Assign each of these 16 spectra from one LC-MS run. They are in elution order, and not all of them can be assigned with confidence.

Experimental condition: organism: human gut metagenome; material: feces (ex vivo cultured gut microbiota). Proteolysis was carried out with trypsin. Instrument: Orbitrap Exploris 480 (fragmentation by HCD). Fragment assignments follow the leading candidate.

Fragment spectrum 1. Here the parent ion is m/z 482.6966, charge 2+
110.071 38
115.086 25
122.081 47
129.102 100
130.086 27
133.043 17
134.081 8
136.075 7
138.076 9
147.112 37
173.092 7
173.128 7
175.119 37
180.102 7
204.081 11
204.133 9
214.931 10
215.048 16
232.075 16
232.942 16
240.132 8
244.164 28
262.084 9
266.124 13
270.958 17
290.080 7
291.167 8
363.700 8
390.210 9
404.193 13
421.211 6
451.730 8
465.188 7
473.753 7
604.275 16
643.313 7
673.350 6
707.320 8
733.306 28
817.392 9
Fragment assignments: 129.102: y1-H2O, 130.086: y1-NH3, 133.043: C(cam) immonium, 147.112: y1, 204.081: a2, 232.075: b2, 244.164: y2, 404.193: y3, 604.275: y5, 733.306: y6
Top candidate: AC(cam)EAEC(cam)PK - 0.98

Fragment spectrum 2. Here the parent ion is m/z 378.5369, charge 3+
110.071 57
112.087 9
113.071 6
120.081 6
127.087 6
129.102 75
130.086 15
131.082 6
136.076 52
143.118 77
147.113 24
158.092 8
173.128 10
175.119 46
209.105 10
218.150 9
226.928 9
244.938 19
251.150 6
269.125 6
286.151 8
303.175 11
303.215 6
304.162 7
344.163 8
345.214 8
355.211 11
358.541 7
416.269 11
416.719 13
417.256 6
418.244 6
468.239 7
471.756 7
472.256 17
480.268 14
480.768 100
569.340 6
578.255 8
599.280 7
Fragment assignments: 110.071: H immonium, 129.102: y1-H2O, 130.086: y1-NH3, 136.076: Y immonium, 147.113: y1, 218.150: y2, 355.211: y3, 569.340: y5
Top candidate: KDGTYTIHAK - 0.90

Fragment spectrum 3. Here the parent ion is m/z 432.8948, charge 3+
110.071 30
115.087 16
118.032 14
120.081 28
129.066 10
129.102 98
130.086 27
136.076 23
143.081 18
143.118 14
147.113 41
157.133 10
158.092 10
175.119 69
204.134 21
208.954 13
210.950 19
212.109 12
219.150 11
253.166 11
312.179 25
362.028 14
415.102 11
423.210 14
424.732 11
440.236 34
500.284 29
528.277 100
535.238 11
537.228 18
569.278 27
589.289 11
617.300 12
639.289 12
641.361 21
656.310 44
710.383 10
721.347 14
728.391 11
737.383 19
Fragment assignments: 110.071: H immonium, 158.092: y1-NH3, 175.119: y1, 212.109: y3-NH3^2, 253.166: b2-NH3, 312.179: y2, 423.210: y3-NH3, 440.236: y3, 500.284: a4, 528.277: b4, 569.278: y4, 639.289: y5-NH3, 641.361: b5, 656.310: y5, 710.383: b6-H2O, 728.391: b6
Top candidate: LREEISEQHR - 0.99

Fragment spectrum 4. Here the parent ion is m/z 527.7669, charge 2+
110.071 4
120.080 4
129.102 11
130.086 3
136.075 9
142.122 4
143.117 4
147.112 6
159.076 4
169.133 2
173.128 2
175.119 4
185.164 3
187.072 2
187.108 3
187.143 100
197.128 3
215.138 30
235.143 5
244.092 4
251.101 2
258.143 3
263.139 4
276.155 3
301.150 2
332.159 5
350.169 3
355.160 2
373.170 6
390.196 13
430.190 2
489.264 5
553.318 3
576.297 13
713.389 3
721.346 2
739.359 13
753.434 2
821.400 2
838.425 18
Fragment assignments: 110.071: H immonium, 159.076: a2, 175.119: y1, 187.072: b2, 553.318: y4, 753.434: y6
Top candidate: DADSLLQHR - 0.90
Further peaks fit a co-eluting peptide: TIVYSVNEK, charge 2, m/z 526.78; its peaks: 147.112: y1, 215.138: b2, 276.155: y2, 390.196: y3, 489.264: y4, 576.297: y5, 739.359: y6, 838.425: y7

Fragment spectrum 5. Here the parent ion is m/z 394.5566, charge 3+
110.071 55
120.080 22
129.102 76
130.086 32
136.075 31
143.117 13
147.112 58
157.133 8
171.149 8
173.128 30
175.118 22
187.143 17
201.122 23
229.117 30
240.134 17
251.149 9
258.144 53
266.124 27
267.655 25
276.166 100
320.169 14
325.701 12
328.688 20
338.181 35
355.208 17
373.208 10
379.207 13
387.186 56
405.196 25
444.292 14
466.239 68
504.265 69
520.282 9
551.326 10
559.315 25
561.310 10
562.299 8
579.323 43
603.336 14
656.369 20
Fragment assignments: 110.071: H immonium, 129.102: y1-H2O, 130.086: y1-NH3, 147.112: y1, 173.128: a2, 201.122: b2, 229.117: int VE, 251.149: int LH, 258.144: y2-H2O, 266.124: int HQ, 320.169: b3-H2O, 338.181: b3, 379.207: int LHQ, 387.186: y3-H2O, 405.196: y3, 466.239: b4, 504.265: y4, 551.326: a5, 561.310: b5-H2O, 562.299: b5-NH3, 579.323: b5, 603.336: y5
Top candidate: SLHQLVVEEK - 0.99

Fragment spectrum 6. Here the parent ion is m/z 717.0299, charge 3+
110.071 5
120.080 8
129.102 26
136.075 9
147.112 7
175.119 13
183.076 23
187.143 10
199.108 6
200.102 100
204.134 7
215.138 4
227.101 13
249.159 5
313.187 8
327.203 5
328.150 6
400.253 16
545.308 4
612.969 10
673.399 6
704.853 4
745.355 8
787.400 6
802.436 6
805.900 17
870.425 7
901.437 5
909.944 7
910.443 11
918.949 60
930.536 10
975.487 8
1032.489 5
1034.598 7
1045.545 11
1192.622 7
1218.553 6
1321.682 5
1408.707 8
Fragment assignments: 120.080: F immonium, 175.119: y1, 183.076: b2-NH3, 199.108: int PE-CO, 200.102: b2, 227.101: int PE, 313.187: b3, 328.150: int PET, 545.308: y4, 612.969: y15^3, 673.399: y5, 704.853: y11^2, 802.436: y6, 805.900: y13^2, 870.425: y14^2, 909.944: y15-H2O^2, 910.443: y15-NH3^2, 918.949: y15^2, 930.536: y7, 975.487: y16^2, 1045.545: y8, 1192.622: y9, 1321.682: y10, 1408.707: y11
Top candidate: AQIPETTSEFDKEKLQER - 0.99

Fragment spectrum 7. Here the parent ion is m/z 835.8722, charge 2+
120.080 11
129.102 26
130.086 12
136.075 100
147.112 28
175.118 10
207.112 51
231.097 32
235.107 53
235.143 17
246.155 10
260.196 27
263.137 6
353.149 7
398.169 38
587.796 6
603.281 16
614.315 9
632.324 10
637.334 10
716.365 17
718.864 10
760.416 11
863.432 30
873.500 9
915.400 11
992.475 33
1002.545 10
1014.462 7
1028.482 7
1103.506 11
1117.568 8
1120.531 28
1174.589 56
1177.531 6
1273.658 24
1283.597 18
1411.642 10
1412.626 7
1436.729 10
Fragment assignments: 120.080: F immonium, 136.075: Y immonium, 175.118: y1, 246.155: y2, 603.281: y5, 716.365: y6, 863.432: y7, 992.475: y8, 1103.506: y9-NH3, 1120.531: y9, 1283.597: y10
Top candidate: AGDGSYQEFLNNEAR - 0.99
Further peaks fit a co-eluting peptide: SFYVGDELKQEDIK, charge 2, m/z 835.92; its peaks: 147.112: y1, 235.107: b2, 260.196: y2, 398.169: b3, 632.324: y5, 760.416: y6, 873.500: y7, 1002.545: y8, 1117.568: y9, 1174.589: y10, 1273.658: y11, 1436.729: y12

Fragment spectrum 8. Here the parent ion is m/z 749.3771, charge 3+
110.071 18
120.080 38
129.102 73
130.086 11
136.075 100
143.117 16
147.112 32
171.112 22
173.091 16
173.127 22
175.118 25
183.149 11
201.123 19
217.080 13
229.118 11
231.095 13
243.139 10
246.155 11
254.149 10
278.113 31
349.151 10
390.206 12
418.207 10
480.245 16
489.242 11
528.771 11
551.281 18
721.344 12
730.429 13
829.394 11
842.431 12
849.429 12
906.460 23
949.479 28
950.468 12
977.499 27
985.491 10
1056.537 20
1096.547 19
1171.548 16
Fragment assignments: 120.080: F immonium, 129.102: y1-H2O, 130.086: y1-NH3, 136.075: Y immonium, 143.117: int VA-CO, 147.112: y1, 171.112: int VA, 173.091: int AT, 173.127: int TV-CO, 201.123: int TV, 217.080: int TD, 278.113: b2, 349.151: b3, 480.245: y4, 551.281: y5, 849.429: y17^2, 906.460: y9, 949.479: y19^2, 977.499: y10
Top candidate: YNATVGGKTDYVAGANIAGFEK - 0.90

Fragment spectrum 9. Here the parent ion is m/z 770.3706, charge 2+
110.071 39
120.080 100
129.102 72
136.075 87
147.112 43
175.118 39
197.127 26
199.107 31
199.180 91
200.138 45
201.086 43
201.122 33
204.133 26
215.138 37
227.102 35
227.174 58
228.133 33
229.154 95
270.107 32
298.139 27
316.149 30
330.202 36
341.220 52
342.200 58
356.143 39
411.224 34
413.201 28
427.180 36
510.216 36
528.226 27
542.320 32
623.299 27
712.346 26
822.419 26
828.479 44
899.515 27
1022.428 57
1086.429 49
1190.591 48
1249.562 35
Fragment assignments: 175.118: y1, 199.180: a2, 227.174: b2, 341.220: b3, 1086.429: y9, 1249.562: y11-CH4SO
Top candidate: IINIC(cam)SM(ox)MSELGR - 0.50; IINIC(cam)SMM(ox)SELGR - 0.40
The doubt is over which residue is modified.

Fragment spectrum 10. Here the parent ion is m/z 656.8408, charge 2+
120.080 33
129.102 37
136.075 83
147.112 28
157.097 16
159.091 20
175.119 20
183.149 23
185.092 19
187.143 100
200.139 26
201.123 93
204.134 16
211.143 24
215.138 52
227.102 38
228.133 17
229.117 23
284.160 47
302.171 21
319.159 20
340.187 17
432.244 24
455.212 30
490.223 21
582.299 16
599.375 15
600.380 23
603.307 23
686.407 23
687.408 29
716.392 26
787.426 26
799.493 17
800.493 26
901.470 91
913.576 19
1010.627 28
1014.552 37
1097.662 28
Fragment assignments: 129.102: y1-H2O, 136.075: Y immonium, 147.112: y1, 200.139: y2-H2O, 201.123: a2, 229.117: b2
Top candidate: DIADYYVALAAK - 0.60
Further peaks fit a co-eluting peptide: TISPLISPELLK, charge 2, m/z 655.90; its peaks: 215.138: b2, 302.171: b3, 599.375: y5, 686.407: y6, 799.493: y7

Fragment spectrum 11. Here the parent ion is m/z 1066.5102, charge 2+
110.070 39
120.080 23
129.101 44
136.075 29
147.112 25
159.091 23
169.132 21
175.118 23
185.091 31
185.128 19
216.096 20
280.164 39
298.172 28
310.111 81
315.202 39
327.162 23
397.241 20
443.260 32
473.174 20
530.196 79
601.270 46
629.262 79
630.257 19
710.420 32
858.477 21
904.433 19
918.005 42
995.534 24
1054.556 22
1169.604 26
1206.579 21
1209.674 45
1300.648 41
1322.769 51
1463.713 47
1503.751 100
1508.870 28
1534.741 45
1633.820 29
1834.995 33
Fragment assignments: 110.070: H immonium, 120.080: F immonium, 129.101: y1-H2O, 136.075: Y immonium, 147.112: y1, 159.091: W immonium, 310.111: b3, 473.174: b4, 530.196: b5, 601.270: a6, 629.262: b6, 1503.751: y12
Top candidate: DGHYGVPQFNINNLEWTK - 0.90

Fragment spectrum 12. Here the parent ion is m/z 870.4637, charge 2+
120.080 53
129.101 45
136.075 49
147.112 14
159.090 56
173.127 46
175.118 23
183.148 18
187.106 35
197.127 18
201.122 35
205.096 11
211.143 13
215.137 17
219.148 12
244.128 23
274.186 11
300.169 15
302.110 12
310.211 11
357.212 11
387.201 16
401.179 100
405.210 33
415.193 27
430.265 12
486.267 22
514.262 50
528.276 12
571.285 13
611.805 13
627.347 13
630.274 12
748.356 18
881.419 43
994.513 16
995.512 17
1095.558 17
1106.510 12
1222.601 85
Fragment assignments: 120.080: F immonium, 129.101: y1-H2O, 136.075: Y immonium, 147.112: y1, 173.127: a2, 201.122: b2, 387.201: b4-H2O, 405.210: b4, 430.265: y4, 611.805: y10^2, 1222.601: y10
Top candidate: SIFGIPEQQFYSPVK - 0.90

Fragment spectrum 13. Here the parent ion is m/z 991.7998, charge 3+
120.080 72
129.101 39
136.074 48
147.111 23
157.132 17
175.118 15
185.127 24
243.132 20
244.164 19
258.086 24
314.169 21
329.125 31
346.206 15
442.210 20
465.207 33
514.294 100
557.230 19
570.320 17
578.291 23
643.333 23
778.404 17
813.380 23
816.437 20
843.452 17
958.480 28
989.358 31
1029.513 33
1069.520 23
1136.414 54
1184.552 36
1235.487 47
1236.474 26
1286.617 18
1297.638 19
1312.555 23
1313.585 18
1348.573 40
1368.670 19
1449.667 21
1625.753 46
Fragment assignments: 120.080: F immonium, 129.101: y1-H2O, 136.074: Y immonium, 147.111: y1, 346.206: y3, 514.294: y5, 643.333: y6, 843.452: y8, 958.480: y9, 1029.513: y10, 1286.617: y12, 1312.555: b11, 1449.667: y13
Top candidate: EFSEKAEEFTNIVYEQADSLEPAAQK - 0.90

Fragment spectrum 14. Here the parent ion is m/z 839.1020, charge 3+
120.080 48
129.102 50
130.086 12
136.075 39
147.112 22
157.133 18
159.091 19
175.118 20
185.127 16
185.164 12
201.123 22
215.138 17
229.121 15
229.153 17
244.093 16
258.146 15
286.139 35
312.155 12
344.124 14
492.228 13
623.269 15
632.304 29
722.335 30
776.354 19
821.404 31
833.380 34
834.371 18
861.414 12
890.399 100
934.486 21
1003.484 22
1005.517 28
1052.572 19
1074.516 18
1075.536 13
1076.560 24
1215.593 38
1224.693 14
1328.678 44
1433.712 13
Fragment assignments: 120.080: F immonium, 129.102: y1-H2O, 130.086: y1-NH3, 147.112: y1, 157.133: int LA-CO, 185.127: int LA, 201.123: y2-NH3, 244.093: b3, 312.155: int PDV, 344.124: int PMD, 632.304: y6, 776.354: b8, 833.380: y9, 890.399: y10, 1003.484: y11, 1074.516: y12, 1215.593: b12, 1328.678: b13
Top candidate: GADLANSFKPDVIIALGGGSPMDAAK - 0.90

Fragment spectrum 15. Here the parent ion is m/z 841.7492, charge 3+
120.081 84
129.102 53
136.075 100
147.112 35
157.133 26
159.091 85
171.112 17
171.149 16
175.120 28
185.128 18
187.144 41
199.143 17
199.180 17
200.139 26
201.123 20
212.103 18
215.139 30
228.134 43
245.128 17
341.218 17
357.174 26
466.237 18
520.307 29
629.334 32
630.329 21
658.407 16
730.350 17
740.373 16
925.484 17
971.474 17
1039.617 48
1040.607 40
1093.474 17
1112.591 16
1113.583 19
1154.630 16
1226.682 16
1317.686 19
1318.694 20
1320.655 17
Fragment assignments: 129.102: y1-H2O, 136.075: Y immonium, 147.112: y1, 159.091: W immonium, 171.149: a2, 187.144: y3^2, 199.143: b2, 520.307: y10^2, 658.407: y6, 1039.617: y10, 1093.474: b10, 1154.630: y11, 1317.686: y12, 1318.694: y12 isotope
Top candidate: VVTC(cam)SDSTGWIYDPNGIDVALLK - 0.90

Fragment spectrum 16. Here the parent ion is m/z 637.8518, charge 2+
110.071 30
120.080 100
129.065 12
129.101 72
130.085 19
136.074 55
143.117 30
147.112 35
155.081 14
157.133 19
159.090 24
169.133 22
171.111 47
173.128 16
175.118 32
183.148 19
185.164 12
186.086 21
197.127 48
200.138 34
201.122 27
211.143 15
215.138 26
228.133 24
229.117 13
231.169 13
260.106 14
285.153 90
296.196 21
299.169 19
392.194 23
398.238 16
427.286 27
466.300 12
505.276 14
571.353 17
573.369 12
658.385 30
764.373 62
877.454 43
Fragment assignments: 129.101: y1-H2O, 130.085: y1-NH3, 143.117: a2, 147.112: y1, 171.111: b2, 260.106: int GAM, 285.153: b3, 299.169: int ANL, 392.194: y3, 398.238: b4, 505.276: y4, 764.373: y7, 877.454: y8
Top candidate: VANLIGAMLNMK - 0.99